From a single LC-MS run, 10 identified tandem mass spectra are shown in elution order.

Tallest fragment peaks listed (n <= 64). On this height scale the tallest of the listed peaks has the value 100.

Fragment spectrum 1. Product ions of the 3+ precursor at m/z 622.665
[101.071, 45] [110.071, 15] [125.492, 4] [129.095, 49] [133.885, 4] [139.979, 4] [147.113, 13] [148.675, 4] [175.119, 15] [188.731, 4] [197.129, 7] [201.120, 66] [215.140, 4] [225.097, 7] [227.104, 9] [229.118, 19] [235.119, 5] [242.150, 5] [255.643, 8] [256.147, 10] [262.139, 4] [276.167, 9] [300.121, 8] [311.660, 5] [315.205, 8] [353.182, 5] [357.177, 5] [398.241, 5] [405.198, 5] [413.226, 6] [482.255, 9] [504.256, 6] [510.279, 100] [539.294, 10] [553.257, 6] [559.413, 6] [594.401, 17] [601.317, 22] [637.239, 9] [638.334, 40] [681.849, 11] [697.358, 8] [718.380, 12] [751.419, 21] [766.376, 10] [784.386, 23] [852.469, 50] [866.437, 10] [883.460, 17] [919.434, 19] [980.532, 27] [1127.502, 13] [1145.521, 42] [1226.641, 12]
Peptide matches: {"DLQKPDSVQTLQPHTR via the M+3 peak": "very strong, 99%"}
Modified residues: none; Cleavages seen: 12 of 15; Order not shown by the fragments: D1-L2, K4-D6
What each peak is: 101.071 (Q immonium), 110.071 (H immonium), 175.119 (y1), 197.129 (int(TL-H2O)), 215.140 (int(TL)), 229.118 (b2), 235.119 (int(PH)), 242.150 (int(LQ)), 255.643 (y4++), 256.147 (y4++ isotope), 276.167 (y2), 300.121 (int(PDS)), 357.177 (b3), 413.226 (y3), 482.255 (y8-NH3++), 510.279 (y4), 638.334 (y5), 697.358 (b6), 751.419 (y6), 766.376 (b7-H2O), 784.386 (b7), 852.469 (y7), 866.437 (b8-NH3), 883.460 (b8), 980.532 (y8)

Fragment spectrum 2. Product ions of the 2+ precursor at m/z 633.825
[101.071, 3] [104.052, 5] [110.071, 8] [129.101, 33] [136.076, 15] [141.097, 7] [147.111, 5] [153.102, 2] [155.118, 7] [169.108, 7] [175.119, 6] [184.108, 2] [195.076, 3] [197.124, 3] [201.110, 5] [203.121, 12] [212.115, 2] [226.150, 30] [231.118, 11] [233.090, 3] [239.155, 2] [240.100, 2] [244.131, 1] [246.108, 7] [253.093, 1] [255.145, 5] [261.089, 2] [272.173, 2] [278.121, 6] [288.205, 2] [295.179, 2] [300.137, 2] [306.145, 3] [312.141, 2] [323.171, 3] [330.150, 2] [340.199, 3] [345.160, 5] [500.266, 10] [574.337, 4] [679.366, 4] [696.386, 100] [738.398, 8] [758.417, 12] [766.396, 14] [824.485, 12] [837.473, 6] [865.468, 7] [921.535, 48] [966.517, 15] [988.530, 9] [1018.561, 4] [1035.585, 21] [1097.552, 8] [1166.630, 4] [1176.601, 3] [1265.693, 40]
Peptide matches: {"APMTVSSSSTGIK via the M+1 peak": "strong, 90%"}
Modified residues: none; Cleavages seen: 6 of 12; Order not shown by the fragments: A1-P2, S7-I12
What each peak is: 104.052 (M immonium), 129.101 (y1-H2O), 147.111 (y1), 300.137 (b3), 679.366 (y7), 766.396 (y8), 865.468 (y9), 966.517 (y10), 1097.552 (y11), 1176.601 (y12-H2O)

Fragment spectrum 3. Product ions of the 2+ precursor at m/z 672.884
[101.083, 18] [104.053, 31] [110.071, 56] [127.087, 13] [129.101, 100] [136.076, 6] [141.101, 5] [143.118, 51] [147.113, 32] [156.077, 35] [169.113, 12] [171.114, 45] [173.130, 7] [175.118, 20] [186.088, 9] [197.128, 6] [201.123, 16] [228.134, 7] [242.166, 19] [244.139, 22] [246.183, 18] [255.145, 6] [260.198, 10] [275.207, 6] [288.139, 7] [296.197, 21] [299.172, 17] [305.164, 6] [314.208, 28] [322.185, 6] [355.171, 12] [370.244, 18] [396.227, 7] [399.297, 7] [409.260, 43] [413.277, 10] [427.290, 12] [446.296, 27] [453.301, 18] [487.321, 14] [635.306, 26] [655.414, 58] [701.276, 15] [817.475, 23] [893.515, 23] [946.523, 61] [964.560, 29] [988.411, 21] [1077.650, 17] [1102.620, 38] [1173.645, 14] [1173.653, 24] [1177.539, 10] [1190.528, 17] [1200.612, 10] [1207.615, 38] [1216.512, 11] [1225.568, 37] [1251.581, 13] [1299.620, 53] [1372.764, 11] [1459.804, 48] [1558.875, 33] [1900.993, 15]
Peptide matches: {"GLAGVENVTDLKK via the M+1 peak": "very strong, 99%"}
Modified residues: none; Cleavages seen: 7 of 12; Order not shown by the fragments: G1-L2, N7-L11
What each peak is: 143.118 (a2), 147.113 (y1), 171.114 (b2), 275.207 (y2), 299.172 (b4), 817.475 (y7), 946.523 (y8), 1102.620 (y10), 1173.645 (y11)

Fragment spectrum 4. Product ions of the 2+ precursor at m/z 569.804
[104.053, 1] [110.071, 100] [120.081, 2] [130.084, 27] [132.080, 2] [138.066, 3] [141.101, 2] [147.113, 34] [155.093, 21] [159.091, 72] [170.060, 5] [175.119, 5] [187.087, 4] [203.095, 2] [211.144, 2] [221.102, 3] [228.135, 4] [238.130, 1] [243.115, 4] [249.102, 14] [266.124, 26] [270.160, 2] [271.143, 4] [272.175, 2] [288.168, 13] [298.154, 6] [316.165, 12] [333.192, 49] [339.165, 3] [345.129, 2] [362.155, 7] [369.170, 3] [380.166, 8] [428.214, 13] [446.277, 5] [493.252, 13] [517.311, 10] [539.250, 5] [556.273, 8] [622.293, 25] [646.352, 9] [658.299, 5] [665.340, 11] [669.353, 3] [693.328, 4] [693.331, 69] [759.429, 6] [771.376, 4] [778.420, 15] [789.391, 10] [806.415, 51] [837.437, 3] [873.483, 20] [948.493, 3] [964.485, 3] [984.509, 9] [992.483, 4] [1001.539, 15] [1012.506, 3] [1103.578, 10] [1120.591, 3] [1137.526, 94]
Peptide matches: {"HQNIEAIWK": "very strong, 99%"}
Modified residues: none; Cleavages seen: 8 of 8; Termini: one end was not made by the enzyme; Order not shown by the fragments: none
What each peak is: 110.071 (H immonium), 130.084 (y1-NH3), 147.113 (y1), 159.091 (W immonium), 228.135 (int(NI)), 238.130 (a2), 266.124 (b2), 316.165 (y2-NH3), 333.192 (y2), 362.155 (b3-H2O), 380.166 (b3), 428.214 (int(NIEA)), 446.277 (y3), 493.252 (b4), 517.311 (y4), 622.293 (b5), 646.352 (y5), 665.340 (a6), 693.331 (b6), 778.420 (a7), 789.391 (b7-NH3), 806.415 (b7), 873.483 (y7), 984.509 (y8-NH3), 992.483 (b8), 1001.539 (y8)

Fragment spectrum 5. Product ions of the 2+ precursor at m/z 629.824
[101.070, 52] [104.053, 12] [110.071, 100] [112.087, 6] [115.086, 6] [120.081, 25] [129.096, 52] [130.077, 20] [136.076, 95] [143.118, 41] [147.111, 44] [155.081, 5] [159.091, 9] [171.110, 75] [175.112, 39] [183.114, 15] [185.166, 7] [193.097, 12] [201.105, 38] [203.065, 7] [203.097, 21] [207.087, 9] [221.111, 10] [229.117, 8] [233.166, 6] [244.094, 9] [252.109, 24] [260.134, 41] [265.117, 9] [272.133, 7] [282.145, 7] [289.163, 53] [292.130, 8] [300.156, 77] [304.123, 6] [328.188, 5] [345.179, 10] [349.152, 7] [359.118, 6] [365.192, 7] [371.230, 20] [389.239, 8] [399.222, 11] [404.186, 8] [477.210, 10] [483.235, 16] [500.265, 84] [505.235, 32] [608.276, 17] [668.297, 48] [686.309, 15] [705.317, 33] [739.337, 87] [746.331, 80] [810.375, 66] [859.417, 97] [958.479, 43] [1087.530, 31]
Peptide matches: {"VAEVLDMPPMR via the M+1 peak": "very strong, 99%"}
Modified residues: none; Cleavages seen: 5 of 10; Order not shown by the fragments: V1-A2, D6-M7, P8-R11
What each peak is: 104.053 (M immonium), 112.087 (R-NH3 immonium), 143.118 (a2), 171.110 (b2), 282.145 (b3-H2O), 300.156 (b3), 328.188 (int(VLD)), 371.230 (a4), 399.222 (b4), 483.235 (y4-NH3), 500.265 (y4), 746.331 (y6), 859.417 (y7), 958.479 (y8), 1087.530 (y9)

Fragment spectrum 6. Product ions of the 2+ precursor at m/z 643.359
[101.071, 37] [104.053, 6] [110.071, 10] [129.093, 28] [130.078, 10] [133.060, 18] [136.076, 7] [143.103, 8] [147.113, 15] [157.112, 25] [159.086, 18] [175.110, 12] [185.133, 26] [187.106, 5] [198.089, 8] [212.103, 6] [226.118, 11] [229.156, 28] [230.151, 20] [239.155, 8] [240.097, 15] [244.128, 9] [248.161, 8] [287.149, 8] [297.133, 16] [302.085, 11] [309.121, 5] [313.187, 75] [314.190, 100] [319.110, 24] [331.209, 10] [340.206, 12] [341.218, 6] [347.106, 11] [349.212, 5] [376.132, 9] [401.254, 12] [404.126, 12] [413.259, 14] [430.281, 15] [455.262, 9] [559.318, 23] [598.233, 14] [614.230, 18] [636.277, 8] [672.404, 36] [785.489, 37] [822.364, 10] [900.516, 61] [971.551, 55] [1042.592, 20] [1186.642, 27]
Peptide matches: {"VGSAADLLEVGVR": "very strong, 99%"}
Modified residues: none; Cleavages seen: 9 of 12; Termini: one end was not made by the enzyme; Order not shown by the fragments: G2-S3, G11-R13
What each peak is: 226.118 (b3-H2O), 244.128 (b3), 331.209 (y3), 430.281 (y4), 559.318 (y5), 672.404 (y6), 785.489 (y7), 900.516 (y8), 971.551 (y9), 1042.592 (y10), 1186.642 (y12)

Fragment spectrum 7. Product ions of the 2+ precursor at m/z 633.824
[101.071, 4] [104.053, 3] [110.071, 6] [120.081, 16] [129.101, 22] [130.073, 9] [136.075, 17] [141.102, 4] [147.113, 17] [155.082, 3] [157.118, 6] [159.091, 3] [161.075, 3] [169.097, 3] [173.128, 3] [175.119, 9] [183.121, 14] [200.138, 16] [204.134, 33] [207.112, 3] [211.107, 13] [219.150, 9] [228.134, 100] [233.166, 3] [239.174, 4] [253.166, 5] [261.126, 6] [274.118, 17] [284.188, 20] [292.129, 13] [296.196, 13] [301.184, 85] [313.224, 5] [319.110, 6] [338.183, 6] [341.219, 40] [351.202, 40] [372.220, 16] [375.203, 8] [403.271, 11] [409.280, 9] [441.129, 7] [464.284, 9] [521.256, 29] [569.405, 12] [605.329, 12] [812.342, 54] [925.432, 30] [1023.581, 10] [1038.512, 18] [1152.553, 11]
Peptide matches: {"INLLYQC[Methylthio]APGK via the M+1 peak": "very strong, 99%"}
Modified residues: methylthio (MMTS) blocking on C7; Cleavages seen: 8 of 10; Order not shown by the fragments: Y5-C7
What each peak is: 101.071 (Q immonium), 129.101 (y1-H2O), 136.075 (Y immonium), 141.102 (int(AP-CO)), 147.113 (y1), 155.082 (int(PG)), 169.097 (int(AP)), 200.138 (a2), 204.134 (y2), 211.107 (b2-NH3), 228.134 (b2), 292.129 (int(YQ)), 301.184 (y3), 313.224 (a3), 341.219 (b3), 372.220 (y4), 441.129 (int(YQC[Methylthio])), 812.342 (y7), 925.432 (y8), 1038.512 (y9), 1152.553 (y10)

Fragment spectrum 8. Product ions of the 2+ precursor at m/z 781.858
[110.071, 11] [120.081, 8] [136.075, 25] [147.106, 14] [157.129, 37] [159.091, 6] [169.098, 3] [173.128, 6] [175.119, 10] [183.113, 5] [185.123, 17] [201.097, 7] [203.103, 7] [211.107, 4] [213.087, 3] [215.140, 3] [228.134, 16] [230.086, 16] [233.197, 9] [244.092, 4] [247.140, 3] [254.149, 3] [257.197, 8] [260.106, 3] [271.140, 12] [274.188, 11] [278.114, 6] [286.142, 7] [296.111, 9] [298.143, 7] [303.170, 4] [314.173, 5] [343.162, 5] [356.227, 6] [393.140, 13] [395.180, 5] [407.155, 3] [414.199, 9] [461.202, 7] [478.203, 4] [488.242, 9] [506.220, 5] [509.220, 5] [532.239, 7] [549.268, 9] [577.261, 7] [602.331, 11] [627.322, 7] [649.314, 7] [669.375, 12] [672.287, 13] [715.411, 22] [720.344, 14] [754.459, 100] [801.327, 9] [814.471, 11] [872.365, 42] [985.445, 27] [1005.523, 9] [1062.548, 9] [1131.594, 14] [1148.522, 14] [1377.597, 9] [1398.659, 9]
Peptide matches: {"ALNDYIAEYNVC[Methylthio]K via the M+1 peak": "very strong, 99%"}
Modified residues: methylthio (MMTS) blocking on C12; Cleavages seen: 9 of 12; Order not shown by the fragments: A1-L2, N3-D4, C12-K13
What each peak is: 136.075 (Y immonium), 296.111 (y2), 314.173 (int(IAE)), 343.162 (int(LND)), 393.140 (int(NDY)), 395.180 (y3), 407.155 (int(EYN)), 414.199 (b4), 509.220 (y4), 549.268 (a5), 577.261 (b5), 672.287 (y5), 801.327 (y6), 872.365 (y7), 985.445 (y8), 1148.522 (y9), 1377.597 (y11)

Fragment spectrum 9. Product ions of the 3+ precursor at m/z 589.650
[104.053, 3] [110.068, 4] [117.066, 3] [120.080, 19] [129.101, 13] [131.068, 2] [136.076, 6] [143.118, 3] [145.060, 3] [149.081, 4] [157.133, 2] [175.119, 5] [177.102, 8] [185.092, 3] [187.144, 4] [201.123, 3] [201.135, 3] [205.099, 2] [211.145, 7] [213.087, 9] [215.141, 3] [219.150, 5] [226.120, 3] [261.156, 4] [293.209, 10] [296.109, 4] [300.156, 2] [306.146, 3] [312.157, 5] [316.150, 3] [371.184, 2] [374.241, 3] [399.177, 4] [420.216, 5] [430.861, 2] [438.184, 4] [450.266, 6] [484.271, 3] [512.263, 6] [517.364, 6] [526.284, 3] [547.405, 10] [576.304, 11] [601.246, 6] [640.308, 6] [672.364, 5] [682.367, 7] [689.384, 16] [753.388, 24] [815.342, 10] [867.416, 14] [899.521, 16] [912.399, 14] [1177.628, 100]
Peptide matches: {"SGGLGHMNIPLLSDLNK via the M+1 peak": "strong, 85%"}
Modified residues: none; Cleavages seen: 6 of 16; Order not shown by the fragments: S1-G2, G3-I9, P10-L11, S13-D14, N16-K17
What each peak is: 104.053 (M immonium), 117.066 (a2), 129.101 (y1-H2O), 145.060 (b2), 261.156 (y2), 316.150 (int(LSD)), 374.241 (y3), 450.266 (y8++), 576.304 (y5), 672.364 (y6-NH3), 689.384 (y6), 753.388 (b15++), 867.416 (b9), 899.521 (y8)

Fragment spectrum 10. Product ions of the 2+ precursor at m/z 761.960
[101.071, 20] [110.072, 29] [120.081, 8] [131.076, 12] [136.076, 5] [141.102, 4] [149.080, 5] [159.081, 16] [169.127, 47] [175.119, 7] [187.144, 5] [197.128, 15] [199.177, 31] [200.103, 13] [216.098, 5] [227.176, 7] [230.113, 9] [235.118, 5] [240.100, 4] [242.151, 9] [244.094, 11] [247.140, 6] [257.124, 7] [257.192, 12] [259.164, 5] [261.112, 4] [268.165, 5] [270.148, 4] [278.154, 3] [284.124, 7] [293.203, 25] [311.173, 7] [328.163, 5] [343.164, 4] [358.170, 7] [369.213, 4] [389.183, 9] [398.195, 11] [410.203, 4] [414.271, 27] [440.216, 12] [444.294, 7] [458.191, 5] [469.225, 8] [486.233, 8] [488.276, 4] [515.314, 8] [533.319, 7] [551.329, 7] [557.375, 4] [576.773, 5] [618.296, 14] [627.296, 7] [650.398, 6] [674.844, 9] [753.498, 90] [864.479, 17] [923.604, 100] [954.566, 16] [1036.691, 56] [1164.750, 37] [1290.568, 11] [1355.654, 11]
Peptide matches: {"SAAQQLGLPVLGVLR via the M+1 peak": "very strong, 99%"}
Modified residues: none; Cleavages seen: 8 of 14; Order not shown by the fragments: S1-A3, G7-L8, P9-V10, G12-L14
What each peak is: 101.071 (Q immonium), 175.119 (y1), 230.113 (b3), 268.165 (int(GLP)), 328.163 (int(AQQ)), 358.170 (b4), 444.294 (y4), 486.233 (b5), 557.375 (y5), 753.498 (y7), 923.604 (y9), 1036.691 (y10), 1164.750 (y11)

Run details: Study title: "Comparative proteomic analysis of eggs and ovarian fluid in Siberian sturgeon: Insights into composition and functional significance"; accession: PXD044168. The sample was taken from Acipenser baerii. Proteolysis: trypsin. Which instrument? Orbitrap Exploris 480.